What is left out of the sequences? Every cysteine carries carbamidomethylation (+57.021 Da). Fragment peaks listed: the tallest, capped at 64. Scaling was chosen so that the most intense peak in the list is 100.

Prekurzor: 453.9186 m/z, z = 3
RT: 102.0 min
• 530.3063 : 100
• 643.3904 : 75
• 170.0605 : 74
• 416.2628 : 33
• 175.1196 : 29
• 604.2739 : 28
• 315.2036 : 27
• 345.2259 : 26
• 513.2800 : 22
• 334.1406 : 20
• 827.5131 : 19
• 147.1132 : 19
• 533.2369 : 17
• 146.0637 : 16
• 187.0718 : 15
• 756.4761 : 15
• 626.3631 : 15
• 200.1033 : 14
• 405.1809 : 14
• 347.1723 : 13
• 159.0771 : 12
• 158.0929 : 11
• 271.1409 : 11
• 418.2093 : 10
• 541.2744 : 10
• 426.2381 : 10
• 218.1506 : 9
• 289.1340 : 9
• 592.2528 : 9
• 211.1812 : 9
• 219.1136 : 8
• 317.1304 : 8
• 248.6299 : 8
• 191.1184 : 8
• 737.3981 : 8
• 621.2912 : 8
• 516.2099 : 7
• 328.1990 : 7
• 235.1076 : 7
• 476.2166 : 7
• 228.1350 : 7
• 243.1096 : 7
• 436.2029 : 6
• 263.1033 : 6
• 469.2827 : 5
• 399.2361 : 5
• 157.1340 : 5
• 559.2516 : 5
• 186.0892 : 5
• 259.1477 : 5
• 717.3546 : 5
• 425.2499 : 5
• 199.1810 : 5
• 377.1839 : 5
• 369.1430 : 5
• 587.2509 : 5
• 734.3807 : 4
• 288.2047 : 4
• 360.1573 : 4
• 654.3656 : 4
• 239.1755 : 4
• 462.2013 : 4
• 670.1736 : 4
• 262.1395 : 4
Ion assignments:
175.1196: y1 +R
288.2047: y2 +L
345.2259: y3 +G
416.2628: y4 +A
530.3063: y5 +N
643.3904: y6 +I
756.4761: y7 +I
827.5131: y8 +A
187.0718: b2 +AD
334.1406: b3 +F
405.1809: b4 +A
533.2369: b5 +Q
604.2739: b6 +A
717.3546: b7 +I
158.0929: y1-NH3
328.1990: y3-NH3
399.2361: y4-NH3
513.2800: y5-NH3
626.3631: y6-NH3
516.2099: b5-NH3
587.2509: b6-NH3
159.0771: a2
377.1839: a4
186.0892: NA internal
191.1184: FA-CO internal
200.1033: AQ internal
219.1136: FA internal
228.1350: IN internal
235.1076: DF-CO internal
243.1096: NAG internal
263.1033: DF internal
271.1409: AQA internal
347.1723: FAQ internal
418.2093: FAQA internal
462.2013: DFAQ internal
Best hit: ADFAQAIINAGLR (99%)
Modified residues: none | Mass error: +2.4 ppm | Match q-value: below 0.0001 | Order not fixed by the main ion series: A1-D2

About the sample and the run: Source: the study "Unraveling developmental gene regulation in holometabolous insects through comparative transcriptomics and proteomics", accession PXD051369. The sample material stems from Bombyx mori. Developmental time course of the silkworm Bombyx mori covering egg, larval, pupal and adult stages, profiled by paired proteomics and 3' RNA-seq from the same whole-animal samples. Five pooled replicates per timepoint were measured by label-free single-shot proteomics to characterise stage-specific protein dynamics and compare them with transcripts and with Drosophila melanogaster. Experimental condition: material: whole animal; time: pupa, day 3 post-pupation; stage: pupa. Protein digestion was performed with trypsin. Fragmentation by HCD; spectra measured on Orbitrap Exploris 480.